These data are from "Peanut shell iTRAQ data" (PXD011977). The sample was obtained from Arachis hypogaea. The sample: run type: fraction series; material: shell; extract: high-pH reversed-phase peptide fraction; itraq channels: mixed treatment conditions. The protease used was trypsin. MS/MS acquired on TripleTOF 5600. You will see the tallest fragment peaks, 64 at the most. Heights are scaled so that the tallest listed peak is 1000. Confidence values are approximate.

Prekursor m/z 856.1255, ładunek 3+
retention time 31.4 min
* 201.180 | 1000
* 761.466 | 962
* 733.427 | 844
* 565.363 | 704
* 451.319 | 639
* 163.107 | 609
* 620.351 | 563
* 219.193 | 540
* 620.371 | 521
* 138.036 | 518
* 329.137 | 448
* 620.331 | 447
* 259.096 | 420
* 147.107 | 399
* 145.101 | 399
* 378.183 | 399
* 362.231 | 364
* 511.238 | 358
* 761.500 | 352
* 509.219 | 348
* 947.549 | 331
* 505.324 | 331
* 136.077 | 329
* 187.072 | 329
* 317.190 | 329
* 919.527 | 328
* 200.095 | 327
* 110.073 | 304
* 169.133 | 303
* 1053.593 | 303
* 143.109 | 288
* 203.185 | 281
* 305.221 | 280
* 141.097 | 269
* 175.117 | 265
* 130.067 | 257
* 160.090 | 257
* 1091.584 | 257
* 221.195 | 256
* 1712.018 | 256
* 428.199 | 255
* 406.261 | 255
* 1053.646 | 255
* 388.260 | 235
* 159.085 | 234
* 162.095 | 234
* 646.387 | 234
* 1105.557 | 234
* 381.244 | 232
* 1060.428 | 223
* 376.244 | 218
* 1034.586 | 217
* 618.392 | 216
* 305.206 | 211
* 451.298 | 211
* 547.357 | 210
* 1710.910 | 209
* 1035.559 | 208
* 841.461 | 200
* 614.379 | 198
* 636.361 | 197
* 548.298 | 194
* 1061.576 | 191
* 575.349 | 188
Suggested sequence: [iTRAQ8plex]-TVDLWNALEEGSGEPVNK[iTRAQ8plex]
Confidence: secure, 99%
Formula: C99[13C]14H180N28[15N]2O37
Mass error: +0.4 ppm
Intensity explained: 21%
Bonds covered: 11 of 17
Order taken from the database: N6-E10, G13-E14, P15-V16
Peak annotations: 733.427: b4, 565.363: y2, 451.319: y1, 620.351: b3, 947.549: y6, 505.324: b2, 919.527: b5, 1091.584: y8, 406.261: b1, 381.244: y4++, 1034.586: y7